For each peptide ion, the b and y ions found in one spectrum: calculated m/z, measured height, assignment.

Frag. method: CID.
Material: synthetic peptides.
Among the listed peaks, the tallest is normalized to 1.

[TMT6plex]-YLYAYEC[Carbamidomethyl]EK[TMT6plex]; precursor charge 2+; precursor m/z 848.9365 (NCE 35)
'376.276','0.31'[y_1]  '393.234','0.65'[b_1]  '505.318','0.19'[y_2]  '506.318','0.73'[b_2]
'652.823','0.01'[y_8^2]  '665.349','0.58'[y_3]  '669.381','0.73'[b_3]  '740.418','0.66'[b_4]
'794.392','0.42'[y_4]  '903.481','0.35'[b_5]  '957.455','0.78'[y_5]  '1028.492','0.91'[y_6]
'1032.524','0.40'[b_6]  '1191.555','1.00'[y_7]  '1192.555','0.47'[b_7]  '1304.639','0.68'[y_8]
'1321.597','0.27'[b_8]

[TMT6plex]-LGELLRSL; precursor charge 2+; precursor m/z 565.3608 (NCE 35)
'219.134','0.05'[y_2]  '244.663','0.04'[y_4^2]  '375.235','0.04'[y_3]  '400.276','0.10'[b_2]
'456.297','1.00'[b_6^2]  '488.319','0.10'[y_4]  '499.813','0.28'[b_7^2]  '529.318','0.60'[b_3]
'601.403','0.38'[y_5]  '642.402','0.56'[b_4]  '730.446','0.10'[y_6]  '755.486','0.38'[b_5]
'787.467','0.01'[y_7]

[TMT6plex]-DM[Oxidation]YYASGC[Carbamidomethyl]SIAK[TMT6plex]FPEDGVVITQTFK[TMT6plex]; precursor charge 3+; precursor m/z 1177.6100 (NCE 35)
'345.197','0.04'[b_1]  '376.276','0.07'[y_1]  '523.344','0.07'[y_2]  '624.392','0.11'[y_3]
'752.450','0.11'[y_4]  '818.359','0.07'[b_4]  '853.498','0.32'[y_5]  '889.396','0.07'[b_5]
'911.449','0.54'[b_12^2]  '966.582','0.25'[y_6]  '976.428','0.07'[b_6]  '984.984','0.64'[b_13^2]
'1034.098','0.21'[y_14^2]  '1065.651','0.32'[y_7]  '1069.617','0.25'[y_15^2]  '1098.031','0.14'[b_15^2]
'1126.159','0.14'[y_16^2]  '1155.545','0.25'[b_16^2]  '1221.740','1.00'[y_9]  '1233.590','0.18'[b_18^2]
'1249.690','0.04'[y_18^2]  '1278.201','0.07'[y_19^2]  '1280.512','0.04'[b_9]  '1283.124','0.21'[b_19^2]
'1321.717','0.14'[y_20^2]  '1336.767','0.11'[y_10]  '1339.666','0.14'[b_20^2]  '1357.235','0.14'[y_21^2]
'1393.597','0.07'[b_10]  '1438.767','0.07'[y_22^2]  '1454.219','0.07'[b_22^2]  '1464.634','0.07'[b_11]
'1465.810','0.07'[y_11]  '1520.299','0.04'[y_23^2]  '1562.863','0.64'[y_12]  '1593.816','0.07'[y_24^2]
'1709.931','0.18'[y_13]  '1968.960','0.04'[b_13]

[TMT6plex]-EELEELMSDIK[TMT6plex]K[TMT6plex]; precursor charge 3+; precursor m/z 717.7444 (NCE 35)
'359.213','0.08'[b_1]  '367.270','0.05'[y_2^2]  '376.276','0.25'[y_1]  '423.812','1.00'[y_3^2]
'481.326','0.12'[y_4^2]  '488.255','0.22'[b_2]  '524.842','0.15'[y_5^2]  '590.362','0.12'[y_6^2]
'601.339','0.09'[b_3]  '646.904','0.31'[y_7^2]  '711.426','0.15'[y_8^2]  '730.382','0.14'[b_4]
'733.534','0.11'[y_2]  '775.947','0.08'[y_9^2]  '832.489','0.29'[y_10^2]  '846.618','0.06'[y_3]
'859.425','0.25'[b_5]  '888.479','0.17'[b_11^2]  '897.010','0.22'[y_11^2]  '961.645','0.34'[y_4]
'972.509','0.15'[b_6]  '1048.677','0.08'[y_5]  '1103.549','0.06'[b_7]  '1179.717','0.05'[y_6]
'1190.581','0.03'[b_8]  '1305.608','0.38'[b_9]  '1418.692','0.03'[b_10]

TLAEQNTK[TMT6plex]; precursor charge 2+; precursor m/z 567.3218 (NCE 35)
'215.139','0.26'[b_2]  '286.176','0.20'[b_3]  '360.216','0.21'[y_4^2]  '376.276','0.91'[y_1]
'415.219','0.39'[b_4]  '424.737','0.12'[y_5^2]  '460.256','1.00'[y_6^2]  '477.323','0.62'[y_2]
'516.798','0.09'[y_7^2]  '543.277','0.37'[b_5]  '591.366','0.92'[y_3]  '657.320','0.19'[b_6]
'719.425','0.79'[y_4]  '758.368','0.23'[b_7]  '848.468','0.37'[y_5]  '919.505','0.40'[y_6]

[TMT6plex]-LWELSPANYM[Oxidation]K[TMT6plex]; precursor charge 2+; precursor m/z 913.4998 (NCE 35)
'343.254','0.25'[b_1]  '529.334','0.25'[b_2]  '658.376','0.75'[b_3]  '771.460','0.62'[b_4]
'858.492','1.00'[b_5]  '968.507','0.62'[y_6]  '1055.539','0.38'[y_7]  '1168.623','0.25'[y_8]
'1297.666','0.12'[y_9]  '1483.745','0.12'[y_10]

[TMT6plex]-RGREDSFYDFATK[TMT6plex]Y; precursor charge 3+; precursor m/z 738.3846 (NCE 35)
'300.201','0.04'[b_3^2]  '356.216','0.01'[y_4^2]  '364.722','0.03'[b_4^2]  '386.271','0.03'[b_1]
'422.235','0.22'[b_5^2]  '465.751','0.01'[b_6^2]  '539.339','0.05'[y_2]  '599.394','0.02'[b_3]
'620.817','0.07'[b_8^2]  '640.387','0.07'[y_3]  '642.329','0.02'[y_8^2]  '678.331','1.00'[b_9^2]
'685.845','0.03'[y_9^2]  '711.424','0.06'[y_4]  '751.865','0.02'[b_10^2]  '787.383','0.03'[b_11^2]
'843.463','0.01'[b_5]  '858.492','0.46'[y_5]  '914.441','0.05'[y_13^2]  '973.519','0.03'[y_6]
'1136.583','0.01'[y_7]  '1355.654','0.01'[b_9]  '1370.683','0.09'[y_9]

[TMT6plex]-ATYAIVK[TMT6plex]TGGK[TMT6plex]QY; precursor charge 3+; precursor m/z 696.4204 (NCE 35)
'301.207','0.12'[b_1]  '402.255','0.10'[b_2]  '565.318','0.17'[b_3]  '603.387','0.62'[b_7^2]
'620.377','0.34'[y_7^2]  '636.355','1.00'[b_4]  '653.910','0.28'[b_8^2]  '667.398','0.09'[y_3]
'669.911','0.83'[y_8^2]  '682.421','0.24'[b_9^2]  '710.932','0.03'[b_10^2]  '724.419','0.09'[y_4]
'726.453','0.24'[y_9^2]  '749.440','0.33'[b_5]  '761.971','0.28'[y_10^2]  '781.441','0.31'[y_5]
'843.503','0.31'[y_11^2]  '848.508','0.22'[b_6]  '882.488','0.43'[y_6]  '889.561','0.03'[b_11^2]
'894.027','0.53'[y_12^2]  '1205.766','0.03'[b_7]  '1239.746','0.09'[y_7]  '1338.815','0.07'[y_8]
'1451.899','0.02'[y_9]  '1778.114','0.02'[b_11]

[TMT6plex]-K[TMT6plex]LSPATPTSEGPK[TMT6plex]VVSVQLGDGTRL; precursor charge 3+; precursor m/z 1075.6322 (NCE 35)
'389.251','0.01'[y_3]  '394.276','0.01'[b_3^2]  '430.235','0.01'[y_8^2]  '446.272','0.32'[y_4]
'478.321','0.03'[b_5^2]  '528.845','0.06'[b_6^2]  '561.299','0.02'[y_5]  '572.820','0.02'[y_11^2]
'577.371','0.02'[b_7^2]  '587.428','0.24'[b_1]  '618.321','0.05'[y_6]  '627.895','0.04'[b_8^2]
'671.411','0.04'[b_9^2]  '700.512','0.13'[b_2]  '731.405','0.12'[y_7]  '764.443','0.05'[b_11^2]
'787.544','0.16'[b_3]  '800.983','0.05'[y_13^2]  '812.969','0.05'[b_12^2]  '849.509','0.19'[y_14^2]
'859.463','0.16'[y_8]  '878.020','0.57'[y_15^2]  '884.597','0.06'[b_4]  '942.541','0.08'[y_16^2]
'955.634','0.18'[b_5]  '958.532','0.19'[y_9]  '986.057','0.21'[y_17^2]  '991.598','0.22'[b_13^2]
'1036.581','0.04'[y_18^2]  '1041.132','0.34'[b_14^2]  '1045.564','0.41'[y_10]  '1056.682','0.16'[b_6]
'1085.107','0.11'[y_19^2]  '1090.667','0.18'[b_15^2]  '1134.182','0.12'[b_16^2]  '1135.631','0.05'[y_20^2]
'1144.632','0.12'[y_11]  '1153.734','0.02'[b_7]  '1171.150','0.06'[y_21^2]  '1183.717','0.14'[b_17^2]
'1219.676','0.16'[y_22^2]  '1243.700','0.11'[y_12]  '1247.746','0.18'[b_18^2]  '1254.782','0.06'[b_8]
'1263.192','0.14'[y_23^2]  '1304.288','0.07'[b_19^2]  '1319.734','0.10'[y_24^2]  '1332.799','0.03'[b_20^2]
'1341.814','0.15'[b_9]  '1390.312','1.00'[b_21^2]  '1470.857','0.21'[b_10]  '1527.878','0.10'[b_11]
'1600.958','0.02'[y_13]  '1698.011','0.03'[y_14]  '1755.033','0.05'[y_15]